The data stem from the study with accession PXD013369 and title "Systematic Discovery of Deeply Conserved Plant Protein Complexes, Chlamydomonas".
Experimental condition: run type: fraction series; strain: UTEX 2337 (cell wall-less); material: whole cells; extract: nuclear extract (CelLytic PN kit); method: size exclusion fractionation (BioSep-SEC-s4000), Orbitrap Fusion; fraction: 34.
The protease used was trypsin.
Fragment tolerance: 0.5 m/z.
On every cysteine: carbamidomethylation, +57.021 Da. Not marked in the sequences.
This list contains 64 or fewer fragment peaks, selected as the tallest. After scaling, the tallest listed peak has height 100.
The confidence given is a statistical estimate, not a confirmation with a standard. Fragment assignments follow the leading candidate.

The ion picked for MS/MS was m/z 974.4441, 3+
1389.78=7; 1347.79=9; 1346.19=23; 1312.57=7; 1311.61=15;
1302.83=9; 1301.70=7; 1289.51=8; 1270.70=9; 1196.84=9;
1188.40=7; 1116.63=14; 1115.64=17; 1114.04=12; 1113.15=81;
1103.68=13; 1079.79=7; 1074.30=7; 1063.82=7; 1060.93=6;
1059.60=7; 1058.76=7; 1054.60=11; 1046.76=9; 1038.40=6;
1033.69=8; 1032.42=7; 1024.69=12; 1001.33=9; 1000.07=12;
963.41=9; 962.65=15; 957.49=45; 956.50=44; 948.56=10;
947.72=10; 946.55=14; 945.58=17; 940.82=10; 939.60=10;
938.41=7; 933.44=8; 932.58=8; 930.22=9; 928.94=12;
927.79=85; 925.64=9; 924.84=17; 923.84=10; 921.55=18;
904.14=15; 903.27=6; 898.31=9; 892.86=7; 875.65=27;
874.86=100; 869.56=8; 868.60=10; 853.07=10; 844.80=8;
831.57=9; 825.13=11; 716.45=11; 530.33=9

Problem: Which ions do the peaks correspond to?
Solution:
530.33	y5
716.45	y6 +W
831.57	y7 +D
945.58	y8 +N
1058.76	y9 +L
1115.64	y10 +G
1301.70	y11 +W
844.80	y14++ +LWS
1059.60	y18++
933.44	b8
1347.79	b12
904.14	b15++ +WSW
932.58	b16++ +G
1103.68	b19++ +LND
1196.84	b20++ +W
1116.63	y10 isotope

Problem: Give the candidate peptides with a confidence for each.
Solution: YHTMAVTEDGELWSWGLNDWGQLGR
Conf.: 99%
Alternatives: n/a

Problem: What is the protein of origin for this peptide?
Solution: Sulfotransferase domain-containing protein (CHLRE_16g660390v5, A0A2K3CTH1), residues 374 to 398.

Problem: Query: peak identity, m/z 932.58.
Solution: m/z 932.58 represents b16++, namely the first 16 residues (YHTMAVTEDGELWSWG), charge 2+.

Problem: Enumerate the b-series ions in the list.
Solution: b8, b12, b15, b16, b19 and b20.